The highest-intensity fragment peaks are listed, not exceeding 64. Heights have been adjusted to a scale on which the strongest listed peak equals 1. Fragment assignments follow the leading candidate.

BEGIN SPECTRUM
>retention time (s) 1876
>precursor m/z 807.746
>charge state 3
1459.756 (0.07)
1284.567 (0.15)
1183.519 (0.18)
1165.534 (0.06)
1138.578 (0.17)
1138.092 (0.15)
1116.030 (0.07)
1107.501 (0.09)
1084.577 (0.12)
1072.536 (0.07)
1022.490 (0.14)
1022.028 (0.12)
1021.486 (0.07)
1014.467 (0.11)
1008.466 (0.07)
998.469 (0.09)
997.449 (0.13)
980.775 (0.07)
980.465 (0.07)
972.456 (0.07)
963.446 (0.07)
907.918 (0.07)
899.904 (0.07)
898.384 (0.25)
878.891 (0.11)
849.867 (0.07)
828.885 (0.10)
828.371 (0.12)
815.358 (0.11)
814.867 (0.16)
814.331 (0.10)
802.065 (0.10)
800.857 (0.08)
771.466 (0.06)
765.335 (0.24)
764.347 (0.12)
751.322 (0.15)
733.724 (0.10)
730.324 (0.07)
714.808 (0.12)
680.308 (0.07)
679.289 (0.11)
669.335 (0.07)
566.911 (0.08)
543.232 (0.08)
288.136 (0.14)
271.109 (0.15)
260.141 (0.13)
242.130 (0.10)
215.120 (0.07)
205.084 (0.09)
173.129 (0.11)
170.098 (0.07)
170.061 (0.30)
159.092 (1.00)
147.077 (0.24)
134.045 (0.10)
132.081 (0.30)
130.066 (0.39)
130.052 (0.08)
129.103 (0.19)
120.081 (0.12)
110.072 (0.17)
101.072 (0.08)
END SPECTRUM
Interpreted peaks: 147.077 is y(1), 669.335 is y(11)^2, 1084.577 is b(9), 1459.756 is b(12), 1022.028 is b(17)^2, 1072.536 is b(18)^2, 1138.092 is b(19)^2, 130.052 is y(1)-NH3, 173.129 is a(2), 802.065 is prec-NH3^3, 101.072 is imm. Q, 120.081 is imm. F
Possible identities:
1. TVEIREIQDFLDKRSPDTMQ (0.90)
Formula: C103H169N29O36S | Theoretical neutral mass: 2420.2006 Da | Backbone bonds with an ion: 5 of 19 | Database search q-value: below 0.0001 | Protein match: Uncharacterized protein (DEACI_0532, A0A8S0X3Q8) | Position in protein: 54-73 | Taxon: Acididesulfobacillus acetoxydans | Order not fixed by the main ion series: T1-D9, F10-D12, K13-D17

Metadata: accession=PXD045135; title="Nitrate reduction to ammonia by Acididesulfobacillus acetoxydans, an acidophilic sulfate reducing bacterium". Organism of origin: Acididesulfobacillus acetoxydans. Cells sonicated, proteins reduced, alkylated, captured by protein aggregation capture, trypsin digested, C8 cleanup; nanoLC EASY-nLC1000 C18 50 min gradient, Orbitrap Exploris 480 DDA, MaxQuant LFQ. Sample conditions: strain: DSM 29876; material: cells; medium: anoxic basal medium with glycerol and yeast extract; time: mid-exponential phase; treatment: nitrate as electron acceptor (20 mM nitrate). Peptides were produced with trypsin as the protease. The instrument was Orbitrap Exploris 480, and the fragmentation method was HCD.